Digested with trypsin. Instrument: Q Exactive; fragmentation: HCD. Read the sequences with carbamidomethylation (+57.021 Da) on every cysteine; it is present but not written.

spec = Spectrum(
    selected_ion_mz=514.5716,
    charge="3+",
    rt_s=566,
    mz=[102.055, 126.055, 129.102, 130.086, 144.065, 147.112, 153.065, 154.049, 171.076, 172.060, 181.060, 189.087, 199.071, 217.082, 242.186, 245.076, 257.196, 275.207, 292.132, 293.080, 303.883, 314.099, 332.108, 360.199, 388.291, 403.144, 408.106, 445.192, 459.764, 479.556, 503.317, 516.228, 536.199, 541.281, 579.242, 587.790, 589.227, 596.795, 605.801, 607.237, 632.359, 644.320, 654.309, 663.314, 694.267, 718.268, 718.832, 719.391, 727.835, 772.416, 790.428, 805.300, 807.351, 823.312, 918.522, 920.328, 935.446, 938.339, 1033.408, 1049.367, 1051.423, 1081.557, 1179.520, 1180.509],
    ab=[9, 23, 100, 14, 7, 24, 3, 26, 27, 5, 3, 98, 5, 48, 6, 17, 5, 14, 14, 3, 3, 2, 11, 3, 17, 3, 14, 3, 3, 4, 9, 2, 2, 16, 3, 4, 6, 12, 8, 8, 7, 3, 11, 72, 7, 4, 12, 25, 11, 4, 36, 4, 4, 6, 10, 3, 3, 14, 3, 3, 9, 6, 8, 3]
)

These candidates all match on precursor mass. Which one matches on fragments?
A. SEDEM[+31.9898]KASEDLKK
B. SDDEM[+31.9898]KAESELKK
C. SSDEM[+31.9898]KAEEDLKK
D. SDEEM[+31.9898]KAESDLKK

SEDEM[+31.9898]KASEDLKK, listed as A. The b and y ions that match come to 18 for A, 5 for B, 6 for C and 15 for D.

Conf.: 90%
Explained peaks: 102.055 [Imm-E], 129.102 [y1-H2O], 130.086 [y1-NH3], 147.112 [y1], 189.087 [a2], 199.071 [b2-H2O], 217.082 [b2], 242.186 [internal LK], 245.076 [internal ED], 257.196 [y2-H2O], 275.207 [y2], 292.132 [internal M[+31.9898]K], 293.080 [internal EM[+31.9898]], 314.099 [b3-H2O], 332.108 [b3], 360.199 [y6++], 388.291 [y3], 403.144 [internal ASED], 408.106 [internal DEM[+31.9898]], 445.192 [internal SEDL], 459.764 [y8++], 503.317 [y4], 536.199 [internal DEM[+31.9898]K], 541.281 [y9++], 596.795 [y10-H2O++], 605.801 [y10++], 632.359 [y5], 654.309 [y11-H2O++], 663.314 [y11++], 718.832 [y12-H2O++], 719.391 [y6], 727.835 [y12++], 772.416 [y7-H2O], 790.428 [y7], 805.300 [b7-H2O], 823.312 [b7], 918.522 [y8], 1081.557 [y9]